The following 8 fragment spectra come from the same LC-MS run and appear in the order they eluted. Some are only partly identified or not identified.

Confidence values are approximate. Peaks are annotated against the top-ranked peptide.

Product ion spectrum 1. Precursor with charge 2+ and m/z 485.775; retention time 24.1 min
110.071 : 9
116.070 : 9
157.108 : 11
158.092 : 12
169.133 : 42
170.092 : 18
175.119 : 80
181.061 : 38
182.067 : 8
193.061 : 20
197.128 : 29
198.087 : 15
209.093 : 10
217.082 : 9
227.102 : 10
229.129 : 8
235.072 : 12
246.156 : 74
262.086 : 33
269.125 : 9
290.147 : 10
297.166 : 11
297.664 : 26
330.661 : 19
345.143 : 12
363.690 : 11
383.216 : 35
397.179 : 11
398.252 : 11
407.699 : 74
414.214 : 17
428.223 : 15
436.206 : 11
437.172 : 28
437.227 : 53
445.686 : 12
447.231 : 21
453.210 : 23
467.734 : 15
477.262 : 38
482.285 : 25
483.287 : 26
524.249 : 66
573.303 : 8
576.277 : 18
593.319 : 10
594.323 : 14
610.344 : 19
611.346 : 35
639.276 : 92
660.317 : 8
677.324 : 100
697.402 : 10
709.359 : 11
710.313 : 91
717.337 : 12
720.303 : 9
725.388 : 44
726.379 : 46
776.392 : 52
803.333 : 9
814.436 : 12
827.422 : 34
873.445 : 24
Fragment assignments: 175.119 (y1 +R); 246.156 (y2 +A); 573.303 (y5 +PTE); 814.436 (y7 +QI); 398.252 (b3 +RQI); 725.388 (b6 +PTE); 157.108 (y1-H2O); 158.092 (y1-NH3); 229.129 (y2-NH3); 697.402 (a6); 477.262 (p-NH3^2+)
Suggested sequence: RQIPTEAR
Confidence in the match: 0.98
Theoretical neutral mass: 969.5356 Da; Intensity explained: 18%; Taxon: Mycobacterium tuberculosis
Likely interfering peptide: NM[Oxidation]ADAYDR, charge 2, m/z 486.20; its peaks: 262.086 (b2); 290.147 (y2); 453.210 (y3); 524.249 (y4); 639.276 (y5); 710.313 (y6)

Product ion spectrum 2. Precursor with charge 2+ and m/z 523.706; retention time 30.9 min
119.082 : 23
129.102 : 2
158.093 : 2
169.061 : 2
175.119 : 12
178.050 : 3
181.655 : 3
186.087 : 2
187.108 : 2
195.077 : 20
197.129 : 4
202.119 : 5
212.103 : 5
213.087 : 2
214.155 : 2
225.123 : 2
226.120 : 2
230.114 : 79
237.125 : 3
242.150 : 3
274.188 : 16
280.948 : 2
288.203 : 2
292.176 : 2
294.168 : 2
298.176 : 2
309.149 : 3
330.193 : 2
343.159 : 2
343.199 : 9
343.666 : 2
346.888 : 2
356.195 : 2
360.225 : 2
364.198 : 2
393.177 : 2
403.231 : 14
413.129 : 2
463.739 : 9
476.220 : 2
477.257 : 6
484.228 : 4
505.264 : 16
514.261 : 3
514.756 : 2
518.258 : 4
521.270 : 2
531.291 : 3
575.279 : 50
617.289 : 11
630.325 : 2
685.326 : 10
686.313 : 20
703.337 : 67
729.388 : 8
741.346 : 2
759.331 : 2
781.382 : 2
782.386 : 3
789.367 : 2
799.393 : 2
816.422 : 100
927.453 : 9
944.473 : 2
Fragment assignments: no assignments
Suggested sequence: unassigned
A peptide near this m/z would explain some peaks: TQIQGDEVR, charge 2, m/z 523.27; its peaks: 175.119 (y1); 230.114 (b2); 274.188 (y2); 343.199 (b3); 403.231 (y3); 518.258 (y4); 575.279 (y5); 703.337 (y6); 816.422 (y7); 944.473 (y8)

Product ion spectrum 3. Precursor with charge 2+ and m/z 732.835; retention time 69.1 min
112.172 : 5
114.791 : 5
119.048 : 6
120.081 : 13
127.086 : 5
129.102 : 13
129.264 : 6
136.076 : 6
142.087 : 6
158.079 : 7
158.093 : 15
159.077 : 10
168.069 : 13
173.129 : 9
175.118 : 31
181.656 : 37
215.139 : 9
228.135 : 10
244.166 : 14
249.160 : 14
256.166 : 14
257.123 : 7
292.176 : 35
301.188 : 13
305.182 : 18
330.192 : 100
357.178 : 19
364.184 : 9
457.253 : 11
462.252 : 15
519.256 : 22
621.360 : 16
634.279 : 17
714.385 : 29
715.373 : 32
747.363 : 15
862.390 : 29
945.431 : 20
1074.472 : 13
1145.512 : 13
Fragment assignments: 175.118 (y1 +R); 519.256 (y5); 634.279 (y6 +D); 747.363 (y7 +L); 862.390 (y8 +D); 256.166 (b3 +AAI); 158.093 (y1-NH3); 945.431 (y9-CH4SO); 1074.472 (y10-CH4SO); 1145.512 (y11-CH4SO)
Suggested sequence: AAIAEM[Oxidation]DLDSAEGR
Confidence in the match: 0.90
Theoretical neutral mass: 1463.6562 Da; Intensity explained: 28%; Taxon: Mycobacterium tuberculosis

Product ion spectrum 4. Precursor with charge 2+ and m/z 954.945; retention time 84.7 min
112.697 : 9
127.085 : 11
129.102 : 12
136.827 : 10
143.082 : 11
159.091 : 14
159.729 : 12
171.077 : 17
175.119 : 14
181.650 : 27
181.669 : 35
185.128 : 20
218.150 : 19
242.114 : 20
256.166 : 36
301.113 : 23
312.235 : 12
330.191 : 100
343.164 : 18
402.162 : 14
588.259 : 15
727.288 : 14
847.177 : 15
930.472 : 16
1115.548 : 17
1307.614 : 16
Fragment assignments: no assignments
Suggested sequence: unknown

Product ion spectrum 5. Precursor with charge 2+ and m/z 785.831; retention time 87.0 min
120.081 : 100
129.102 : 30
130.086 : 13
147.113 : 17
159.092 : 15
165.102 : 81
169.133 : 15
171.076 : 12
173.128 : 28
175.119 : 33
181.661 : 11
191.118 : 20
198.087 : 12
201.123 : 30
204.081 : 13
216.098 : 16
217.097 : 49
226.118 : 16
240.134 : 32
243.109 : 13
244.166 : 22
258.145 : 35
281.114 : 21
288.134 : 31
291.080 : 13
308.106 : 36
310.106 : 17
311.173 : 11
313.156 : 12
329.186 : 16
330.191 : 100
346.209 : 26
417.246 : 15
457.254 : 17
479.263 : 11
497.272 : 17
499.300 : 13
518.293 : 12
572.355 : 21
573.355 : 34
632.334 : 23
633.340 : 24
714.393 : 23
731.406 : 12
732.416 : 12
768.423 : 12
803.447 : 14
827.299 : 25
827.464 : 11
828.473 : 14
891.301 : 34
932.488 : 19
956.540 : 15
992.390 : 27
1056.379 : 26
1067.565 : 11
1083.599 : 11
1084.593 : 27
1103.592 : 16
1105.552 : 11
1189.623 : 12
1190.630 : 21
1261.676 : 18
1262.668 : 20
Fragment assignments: 281.114 (y2 +DF); 1056.379 (y11); 258.145 (b2 +EK); 329.186 (b3 +A); 240.134 (b2-H2O); 311.173 (b3-H2O); 497.272 (b5-H2O); 120.081 (imm F)
Suggested sequence: EKASVPGGGDM[Oxidation]GGMDF
Confidence in the match: 0.55
Lower-ranked matches: EKASVPGGGDMGGM[Oxidation]DF (confidence 0.35)
Taxon: Mycobacterium tuberculosis

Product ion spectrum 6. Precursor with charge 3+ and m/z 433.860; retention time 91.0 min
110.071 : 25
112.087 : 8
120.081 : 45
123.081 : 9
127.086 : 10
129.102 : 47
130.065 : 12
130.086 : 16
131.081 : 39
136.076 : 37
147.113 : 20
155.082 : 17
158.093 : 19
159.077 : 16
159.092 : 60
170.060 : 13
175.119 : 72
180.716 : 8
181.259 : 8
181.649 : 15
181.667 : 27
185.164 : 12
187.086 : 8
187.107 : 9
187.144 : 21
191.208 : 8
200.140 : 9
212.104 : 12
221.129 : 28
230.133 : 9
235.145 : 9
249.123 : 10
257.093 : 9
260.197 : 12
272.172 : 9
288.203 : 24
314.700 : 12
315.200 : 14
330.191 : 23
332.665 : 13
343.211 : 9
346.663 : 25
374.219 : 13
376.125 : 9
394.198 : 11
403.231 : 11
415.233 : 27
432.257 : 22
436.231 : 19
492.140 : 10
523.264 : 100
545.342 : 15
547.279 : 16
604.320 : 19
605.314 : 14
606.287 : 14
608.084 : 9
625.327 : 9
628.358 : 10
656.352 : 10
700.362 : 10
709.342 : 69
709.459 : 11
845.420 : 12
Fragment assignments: no assignments
Suggested sequence: unknown

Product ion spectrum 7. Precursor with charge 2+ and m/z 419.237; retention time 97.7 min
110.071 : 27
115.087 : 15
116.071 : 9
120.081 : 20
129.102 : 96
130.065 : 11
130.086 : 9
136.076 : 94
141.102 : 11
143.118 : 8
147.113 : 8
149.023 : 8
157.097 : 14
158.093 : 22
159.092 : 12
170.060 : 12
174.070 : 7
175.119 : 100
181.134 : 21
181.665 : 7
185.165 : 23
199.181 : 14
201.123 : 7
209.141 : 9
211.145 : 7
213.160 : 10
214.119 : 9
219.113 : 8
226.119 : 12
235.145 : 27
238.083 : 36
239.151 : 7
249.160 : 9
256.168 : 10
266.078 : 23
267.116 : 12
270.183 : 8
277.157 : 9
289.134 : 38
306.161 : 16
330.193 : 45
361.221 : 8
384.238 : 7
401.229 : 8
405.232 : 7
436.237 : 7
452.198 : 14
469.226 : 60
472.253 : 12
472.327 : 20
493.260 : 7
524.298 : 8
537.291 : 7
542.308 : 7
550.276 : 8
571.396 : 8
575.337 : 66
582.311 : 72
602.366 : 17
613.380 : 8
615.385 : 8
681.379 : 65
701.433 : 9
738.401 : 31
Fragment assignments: 175.119 (y1 +R); 306.161 (y2 +M); 469.226 (y3 +Y); 582.311 (y4 +L); 681.379 (y5 +V); 157.097 (b2 +GV); 256.168 (b3 +V); 158.093 (y1-NH3); 289.134 (y2-NH3); 452.198 (y3-NH3); 129.102 (a2); 185.165 (int. VL-CO); 213.160 (int. VL); 249.160 (int. LY-CO); 277.157 (int. LY); 136.076 (imm Y)
Suggested sequence: GVVLYMR
Confidence in the match: 0.98
Theoretical neutral mass: 836.4578 Da; Intensity explained: 50%; Taxon: Mycobacterium tuberculosis

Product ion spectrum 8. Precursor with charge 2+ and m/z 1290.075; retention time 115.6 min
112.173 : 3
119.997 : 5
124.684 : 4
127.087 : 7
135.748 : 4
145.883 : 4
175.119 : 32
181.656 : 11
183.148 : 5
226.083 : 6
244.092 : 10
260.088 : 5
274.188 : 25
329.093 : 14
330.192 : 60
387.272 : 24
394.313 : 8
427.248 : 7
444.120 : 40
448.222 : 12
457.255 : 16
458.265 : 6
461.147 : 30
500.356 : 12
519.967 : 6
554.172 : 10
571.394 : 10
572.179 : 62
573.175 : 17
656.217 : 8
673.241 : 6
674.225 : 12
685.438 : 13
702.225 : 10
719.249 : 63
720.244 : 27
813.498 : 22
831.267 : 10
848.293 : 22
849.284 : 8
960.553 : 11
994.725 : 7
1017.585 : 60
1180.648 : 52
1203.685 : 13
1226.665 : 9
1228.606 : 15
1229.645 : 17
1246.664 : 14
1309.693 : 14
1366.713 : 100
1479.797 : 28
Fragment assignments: no assignments
Suggested sequence: not identified

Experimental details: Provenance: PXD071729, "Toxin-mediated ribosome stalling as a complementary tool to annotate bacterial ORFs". Source organism: Mycobacterium tuberculosis H37Rv. Protease for the digest: trypsin. Mass spectrometer used: Orbitrap Eclipse.